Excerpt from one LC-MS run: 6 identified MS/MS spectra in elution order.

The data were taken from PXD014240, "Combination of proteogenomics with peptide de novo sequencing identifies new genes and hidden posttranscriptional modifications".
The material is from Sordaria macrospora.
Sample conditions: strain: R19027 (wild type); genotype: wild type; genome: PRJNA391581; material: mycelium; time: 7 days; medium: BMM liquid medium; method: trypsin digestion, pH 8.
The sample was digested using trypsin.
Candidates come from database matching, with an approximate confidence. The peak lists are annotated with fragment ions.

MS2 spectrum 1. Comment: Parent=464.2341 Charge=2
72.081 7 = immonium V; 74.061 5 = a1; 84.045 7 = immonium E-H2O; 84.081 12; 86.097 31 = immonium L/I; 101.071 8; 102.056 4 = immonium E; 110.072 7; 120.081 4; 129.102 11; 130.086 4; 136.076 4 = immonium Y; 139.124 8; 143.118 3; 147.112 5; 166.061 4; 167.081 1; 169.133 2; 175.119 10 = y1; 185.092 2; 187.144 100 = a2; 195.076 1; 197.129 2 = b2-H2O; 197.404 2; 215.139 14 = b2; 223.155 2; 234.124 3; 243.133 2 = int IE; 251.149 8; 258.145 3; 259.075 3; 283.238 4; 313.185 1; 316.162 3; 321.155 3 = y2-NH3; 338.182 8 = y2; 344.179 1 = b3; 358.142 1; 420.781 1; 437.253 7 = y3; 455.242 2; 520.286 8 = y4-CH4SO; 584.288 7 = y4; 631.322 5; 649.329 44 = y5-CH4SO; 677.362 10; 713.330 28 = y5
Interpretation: TIEM[Oxidation]VYR
Probability correct: 99%
Alternatives: none

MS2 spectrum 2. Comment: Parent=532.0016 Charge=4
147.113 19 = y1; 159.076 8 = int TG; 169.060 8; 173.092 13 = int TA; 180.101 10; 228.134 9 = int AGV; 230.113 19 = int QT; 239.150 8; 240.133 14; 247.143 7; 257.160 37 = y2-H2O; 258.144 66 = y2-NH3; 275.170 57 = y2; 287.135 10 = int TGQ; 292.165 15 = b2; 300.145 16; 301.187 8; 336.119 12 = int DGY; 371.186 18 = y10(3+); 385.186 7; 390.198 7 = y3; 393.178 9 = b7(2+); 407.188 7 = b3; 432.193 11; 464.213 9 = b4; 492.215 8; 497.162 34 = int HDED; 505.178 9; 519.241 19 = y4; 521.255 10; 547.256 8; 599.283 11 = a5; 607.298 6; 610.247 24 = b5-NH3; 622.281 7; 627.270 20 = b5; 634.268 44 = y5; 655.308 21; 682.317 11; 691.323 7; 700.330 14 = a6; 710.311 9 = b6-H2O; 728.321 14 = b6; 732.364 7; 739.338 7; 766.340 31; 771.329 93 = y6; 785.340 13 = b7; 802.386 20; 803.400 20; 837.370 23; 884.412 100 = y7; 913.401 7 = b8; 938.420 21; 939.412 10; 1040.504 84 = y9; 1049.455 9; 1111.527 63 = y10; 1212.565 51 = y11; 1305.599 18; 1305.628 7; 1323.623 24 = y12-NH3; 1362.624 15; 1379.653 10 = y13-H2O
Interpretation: YKDGYTGQTAGVLHDEDQK
Probability correct: 99%
Alternatives: none

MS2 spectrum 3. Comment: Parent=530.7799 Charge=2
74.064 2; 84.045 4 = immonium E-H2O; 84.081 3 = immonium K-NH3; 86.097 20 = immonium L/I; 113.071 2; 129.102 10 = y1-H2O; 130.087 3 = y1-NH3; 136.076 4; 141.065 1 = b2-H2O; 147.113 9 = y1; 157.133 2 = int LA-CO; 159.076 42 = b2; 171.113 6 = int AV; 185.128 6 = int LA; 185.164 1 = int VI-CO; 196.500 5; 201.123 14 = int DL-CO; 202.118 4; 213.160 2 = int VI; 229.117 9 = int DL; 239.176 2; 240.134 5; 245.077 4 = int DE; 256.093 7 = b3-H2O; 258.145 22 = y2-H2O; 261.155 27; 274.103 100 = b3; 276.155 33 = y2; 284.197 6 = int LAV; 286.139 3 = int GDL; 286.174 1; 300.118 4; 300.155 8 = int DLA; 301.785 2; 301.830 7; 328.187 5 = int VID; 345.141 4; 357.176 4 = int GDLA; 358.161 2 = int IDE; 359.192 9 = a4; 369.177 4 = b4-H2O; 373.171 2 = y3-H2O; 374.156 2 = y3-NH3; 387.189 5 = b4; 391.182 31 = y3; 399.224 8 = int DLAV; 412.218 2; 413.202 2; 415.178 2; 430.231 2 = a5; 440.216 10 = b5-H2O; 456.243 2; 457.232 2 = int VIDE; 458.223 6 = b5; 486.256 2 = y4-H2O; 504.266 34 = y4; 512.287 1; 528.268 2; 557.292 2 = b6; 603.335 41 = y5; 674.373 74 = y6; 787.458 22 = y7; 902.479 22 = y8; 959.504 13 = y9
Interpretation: TGDLAVIDEK
Probability correct: 99%
Alternatives: none

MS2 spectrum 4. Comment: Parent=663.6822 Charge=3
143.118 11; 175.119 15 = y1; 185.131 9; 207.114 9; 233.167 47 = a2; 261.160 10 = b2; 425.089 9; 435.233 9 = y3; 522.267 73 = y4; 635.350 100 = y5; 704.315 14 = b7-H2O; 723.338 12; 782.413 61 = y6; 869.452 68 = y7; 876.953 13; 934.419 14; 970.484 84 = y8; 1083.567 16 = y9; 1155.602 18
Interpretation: LFADSSTIALTSFISPYR
Probability correct: 99%
Alternatives: none

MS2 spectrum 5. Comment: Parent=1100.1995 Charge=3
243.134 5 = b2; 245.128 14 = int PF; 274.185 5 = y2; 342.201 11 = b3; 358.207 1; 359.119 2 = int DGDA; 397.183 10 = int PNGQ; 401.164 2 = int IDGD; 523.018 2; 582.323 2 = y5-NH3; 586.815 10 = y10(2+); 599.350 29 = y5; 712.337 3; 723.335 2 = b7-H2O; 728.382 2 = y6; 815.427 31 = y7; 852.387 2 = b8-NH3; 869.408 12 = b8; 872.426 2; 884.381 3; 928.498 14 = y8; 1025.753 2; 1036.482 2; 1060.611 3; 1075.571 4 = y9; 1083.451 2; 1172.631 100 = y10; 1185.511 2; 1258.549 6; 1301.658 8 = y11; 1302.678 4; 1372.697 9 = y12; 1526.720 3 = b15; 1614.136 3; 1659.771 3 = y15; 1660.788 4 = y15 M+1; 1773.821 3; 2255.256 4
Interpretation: EIVMPNGQPFAGDGIIDGDAEPFISEPVEVR
Probability correct: 90%
Alternatives: none

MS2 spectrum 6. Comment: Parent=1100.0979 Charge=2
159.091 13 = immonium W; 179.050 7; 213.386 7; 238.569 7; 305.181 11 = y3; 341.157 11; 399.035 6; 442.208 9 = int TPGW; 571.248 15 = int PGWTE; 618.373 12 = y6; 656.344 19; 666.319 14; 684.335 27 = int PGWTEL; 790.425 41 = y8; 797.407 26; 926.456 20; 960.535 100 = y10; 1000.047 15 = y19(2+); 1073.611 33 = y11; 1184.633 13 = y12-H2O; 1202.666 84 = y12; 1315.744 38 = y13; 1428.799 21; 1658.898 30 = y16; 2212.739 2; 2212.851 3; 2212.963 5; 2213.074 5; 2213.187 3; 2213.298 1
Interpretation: VTPGWTELIELGIGDSLLSAK
Probability correct: 90%
Alternatives: none